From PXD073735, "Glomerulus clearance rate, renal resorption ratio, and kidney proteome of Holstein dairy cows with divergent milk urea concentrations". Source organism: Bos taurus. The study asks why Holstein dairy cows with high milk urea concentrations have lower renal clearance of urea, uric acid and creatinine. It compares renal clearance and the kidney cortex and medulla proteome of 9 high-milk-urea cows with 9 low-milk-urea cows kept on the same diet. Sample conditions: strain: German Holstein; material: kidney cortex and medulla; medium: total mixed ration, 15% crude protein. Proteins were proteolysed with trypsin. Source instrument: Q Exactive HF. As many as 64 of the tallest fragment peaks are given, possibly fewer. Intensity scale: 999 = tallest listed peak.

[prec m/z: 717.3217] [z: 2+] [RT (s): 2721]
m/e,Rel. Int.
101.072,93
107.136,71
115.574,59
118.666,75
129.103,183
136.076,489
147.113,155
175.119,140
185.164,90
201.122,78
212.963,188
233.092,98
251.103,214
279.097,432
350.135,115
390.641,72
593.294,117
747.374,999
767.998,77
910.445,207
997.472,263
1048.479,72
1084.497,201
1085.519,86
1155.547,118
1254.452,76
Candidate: YDASSYPEQFAR, 0.99
Modifications: none
Monoisotopic mass: 1432.6259 Da
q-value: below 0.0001
Measured neutral mass: 1432.629 Da
Peak annotations: y1 (175.12), y6 (747.37), y7 (910.45), y8 (997.47), y9 (1084.50), y10 (1155.55), b2 (279.10), b3 (350.14), a2 (251.10), Imm-Q (101.07), Imm-Y (136.08)